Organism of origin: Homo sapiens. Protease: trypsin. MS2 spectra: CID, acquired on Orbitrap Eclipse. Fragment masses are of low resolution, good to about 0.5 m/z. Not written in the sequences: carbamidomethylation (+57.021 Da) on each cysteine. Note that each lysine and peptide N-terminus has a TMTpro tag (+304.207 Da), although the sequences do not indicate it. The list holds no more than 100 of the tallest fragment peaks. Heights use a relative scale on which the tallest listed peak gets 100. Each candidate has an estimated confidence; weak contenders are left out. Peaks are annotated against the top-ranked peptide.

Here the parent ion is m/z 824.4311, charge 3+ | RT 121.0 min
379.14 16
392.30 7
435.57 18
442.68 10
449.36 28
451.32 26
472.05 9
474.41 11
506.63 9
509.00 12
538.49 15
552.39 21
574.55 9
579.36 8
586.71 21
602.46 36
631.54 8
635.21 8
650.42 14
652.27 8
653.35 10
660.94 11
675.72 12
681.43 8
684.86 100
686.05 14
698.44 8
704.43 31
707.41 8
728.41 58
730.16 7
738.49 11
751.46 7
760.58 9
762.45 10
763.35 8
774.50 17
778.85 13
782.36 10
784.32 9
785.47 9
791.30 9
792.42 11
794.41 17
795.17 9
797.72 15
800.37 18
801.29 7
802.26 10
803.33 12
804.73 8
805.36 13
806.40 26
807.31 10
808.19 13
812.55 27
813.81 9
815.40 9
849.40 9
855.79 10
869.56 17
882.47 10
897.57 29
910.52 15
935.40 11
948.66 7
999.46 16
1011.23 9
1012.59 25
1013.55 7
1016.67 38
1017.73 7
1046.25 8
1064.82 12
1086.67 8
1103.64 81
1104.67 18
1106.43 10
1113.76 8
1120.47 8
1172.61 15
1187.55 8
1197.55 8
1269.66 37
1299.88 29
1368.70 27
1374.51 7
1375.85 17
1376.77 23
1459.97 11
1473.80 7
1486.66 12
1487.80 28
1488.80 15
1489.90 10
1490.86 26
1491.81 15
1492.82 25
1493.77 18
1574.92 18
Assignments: {"b(1)": 392.30, "y(5)^2": 449.36, "y(1)": 451.32, "y(2)": 538.49, "b(8)^2": 552.39, "b(3)": 602.46, "b(10)^2": 650.42, "y(3)": 653.35, "b(4)-18": 681.43, "y(9)^2": 684.86, "y(10)^2": 728.41, "y(4)": 800.37, "y(4) 13C": 801.29, "y(11)^2": 802.26, "b(5)": 812.55, "b(6)": 869.56, "y(5)": 897.57, "b(16)^2": 1011.23, "y(6)": 1012.59, "y(6) 13C": 1013.55, "b(7)": 1016.67, "b(7) 13C": 1017.73, "b(8)": 1103.64, "b(8) 13C": 1104.67, "y(7)": 1172.61, "b(10)": 1299.88, "y(9)": 1368.70, "b(12)": 1574.92}
Best match: SPLPLGFSPVCDPM[+15.9949]DSK (firm)
Monoisotopic mass: 2470.2733 Da
Share of listed intensity explained: 44%
Species: Homo sapiens
Measured neutral mass: 2470.271 Da